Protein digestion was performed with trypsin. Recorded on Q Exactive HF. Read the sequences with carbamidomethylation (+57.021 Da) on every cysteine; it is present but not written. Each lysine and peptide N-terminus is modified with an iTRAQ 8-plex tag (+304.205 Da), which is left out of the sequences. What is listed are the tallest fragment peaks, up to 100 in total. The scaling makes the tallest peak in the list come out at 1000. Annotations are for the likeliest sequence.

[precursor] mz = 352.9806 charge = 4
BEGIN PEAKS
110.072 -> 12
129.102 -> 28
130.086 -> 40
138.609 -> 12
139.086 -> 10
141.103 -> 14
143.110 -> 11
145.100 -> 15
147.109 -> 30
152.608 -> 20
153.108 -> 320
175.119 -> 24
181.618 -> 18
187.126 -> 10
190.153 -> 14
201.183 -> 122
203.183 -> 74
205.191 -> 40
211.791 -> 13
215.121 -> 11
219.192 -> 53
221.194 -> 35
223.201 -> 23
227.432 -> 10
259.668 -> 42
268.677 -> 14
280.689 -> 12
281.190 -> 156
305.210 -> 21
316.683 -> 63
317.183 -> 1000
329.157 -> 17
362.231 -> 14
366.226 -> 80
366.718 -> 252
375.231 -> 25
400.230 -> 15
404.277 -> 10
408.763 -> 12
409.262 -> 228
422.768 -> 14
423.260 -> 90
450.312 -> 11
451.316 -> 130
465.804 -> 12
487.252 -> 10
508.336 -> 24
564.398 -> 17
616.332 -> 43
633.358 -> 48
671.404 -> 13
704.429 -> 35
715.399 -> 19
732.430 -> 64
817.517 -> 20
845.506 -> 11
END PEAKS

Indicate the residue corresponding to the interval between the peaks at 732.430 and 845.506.
It works out to 113.076, which fits leucine or isoleucine (L/I) (residue mass 113.084).

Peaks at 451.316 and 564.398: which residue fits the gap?
Delta = 113.082; match: leucine or isoleucine (L/I) (residue mass 113.084).

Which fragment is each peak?
259.668 = b2++; 305.210 = whole tag; 317.183 = b3++; 362.231 = b1; 366.718 = b4++; 423.260 = b5++; 451.316 = y1; 564.398 = y2; 616.332 = b3-NH3; 633.358 = b3; 704.429 = a4; 715.399 = b4-NH3; 732.430 = b4; 817.517 = a5; 845.506 = b5

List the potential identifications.
1. GRDVILK - 0.99

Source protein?
Neural cell adhesion molecule 1 (NCAM1, A0A452EEF8), residues 37 to 43; the same sequence is also encoded elsewhere (other genes: 5).

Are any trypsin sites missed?
The missed-cleavage count is 1, with no cut after R2.

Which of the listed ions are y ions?
y1 and y2.

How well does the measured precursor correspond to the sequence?
Calculated m/z 352.9829 implies an error of -6.4 ppm.